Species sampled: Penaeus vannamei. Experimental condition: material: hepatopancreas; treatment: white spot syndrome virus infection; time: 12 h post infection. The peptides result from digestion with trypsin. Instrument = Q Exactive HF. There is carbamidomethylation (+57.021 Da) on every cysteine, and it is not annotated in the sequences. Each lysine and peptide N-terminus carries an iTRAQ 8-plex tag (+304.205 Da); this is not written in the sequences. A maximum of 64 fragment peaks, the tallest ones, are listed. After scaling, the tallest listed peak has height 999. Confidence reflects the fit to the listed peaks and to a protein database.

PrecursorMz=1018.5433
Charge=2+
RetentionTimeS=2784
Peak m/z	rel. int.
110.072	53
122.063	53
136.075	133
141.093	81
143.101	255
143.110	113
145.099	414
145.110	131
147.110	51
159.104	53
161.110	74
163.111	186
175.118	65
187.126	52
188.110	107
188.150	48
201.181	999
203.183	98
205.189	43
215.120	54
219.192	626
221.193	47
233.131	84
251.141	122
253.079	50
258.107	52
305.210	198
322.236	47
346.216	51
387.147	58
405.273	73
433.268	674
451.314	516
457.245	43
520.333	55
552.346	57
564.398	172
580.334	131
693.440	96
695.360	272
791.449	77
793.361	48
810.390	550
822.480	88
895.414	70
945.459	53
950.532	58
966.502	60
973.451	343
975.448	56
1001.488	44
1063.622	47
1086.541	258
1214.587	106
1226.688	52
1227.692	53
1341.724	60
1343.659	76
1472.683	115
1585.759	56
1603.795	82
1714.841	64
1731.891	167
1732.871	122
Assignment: QFDDYLQEELK
Reliability: 99%
Formula: C78[13C]14H142N20[15N]2O29 | Mass error: -0.1 ppm | Share of listed intensity explained: 48% | Organism: Penaeus vannamei | Precursor neutral mass: 2035.072 Da
Peak labels:
m/z 433.268: b1
m/z 810.390: b4
m/z 451.314: y1
m/z 973.451: b5
m/z 695.360: b3
m/z 1086.541: b6
m/z 305.210: cleaved tag
m/z 564.398: y2
m/z 136.075: imm. Y
m/z 580.334: b2
m/z 1472.683: b9
m/z 1214.587: b7
m/z 693.440: y3
m/z 822.480: y4
m/z 1603.795: y10
m/z 405.273: a1
m/z 1341.724: y8
m/z 387.147: internal QEE
m/z 950.532: y5
m/z 552.346: a2
m/z 1585.759: b10
m/z 945.459: a5
m/z 1227.692: y7 iso1
m/z 258.107: internal QE
m/z 1226.688: y7
m/z 793.361: b4-NH3
m/z 1063.622: y6